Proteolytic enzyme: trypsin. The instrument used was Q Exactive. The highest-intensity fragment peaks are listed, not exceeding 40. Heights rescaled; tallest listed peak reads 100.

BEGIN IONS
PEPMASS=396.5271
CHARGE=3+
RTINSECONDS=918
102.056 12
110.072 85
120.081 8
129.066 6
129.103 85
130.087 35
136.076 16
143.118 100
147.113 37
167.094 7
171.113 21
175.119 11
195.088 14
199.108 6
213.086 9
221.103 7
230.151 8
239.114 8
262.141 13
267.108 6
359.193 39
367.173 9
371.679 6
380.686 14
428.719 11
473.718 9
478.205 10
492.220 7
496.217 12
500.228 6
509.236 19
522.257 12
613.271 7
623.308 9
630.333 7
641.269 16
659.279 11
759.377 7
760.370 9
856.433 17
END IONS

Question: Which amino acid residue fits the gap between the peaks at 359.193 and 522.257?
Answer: The gap is 163.064, which matches tyrosine (Y), residue mass 163.063.

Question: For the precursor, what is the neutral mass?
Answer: Applying (m/z − 1.00728) × 3 yields 1186.559 Da.

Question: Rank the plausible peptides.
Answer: AVAGEHTYPDK
Posterior probability: 0.99

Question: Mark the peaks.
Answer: [(102.056, "immonium E"), (110.072, "immonium H"), (129.066, "internal AG"), (129.103, "y1-H2O"), (130.087, "y1-NH3"), (136.076, "immonium Y"), (143.118, "a2"), (147.113, "y1"), (171.113, "b2"), (213.086, "internal PD"), (221.103, "internal HT-H2O"), (239.114, "internal HT"), (262.141, "y2"), (267.108, "internal EH"), (359.193, "y3"), (371.679, "y6-H2O²⁺"), (380.686, "y6²⁺"), (473.718, "y8²⁺"), (500.228, "y9-H2O²⁺"), (509.236, "y9²⁺"), (522.257, "y4"), (623.308, "y5"), (760.370, "y6")]

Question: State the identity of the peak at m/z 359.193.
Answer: Peak at m/z 359.193, assigned y3: the last 3 residues (PDK), charge 1+.

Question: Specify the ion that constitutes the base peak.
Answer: The peak at m/z 143.118 is a2: the first 2 residues (AV), charge 1+, minus CO.

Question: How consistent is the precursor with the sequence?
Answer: m/z (calc) = 396.5279; error = -2.0 ppm.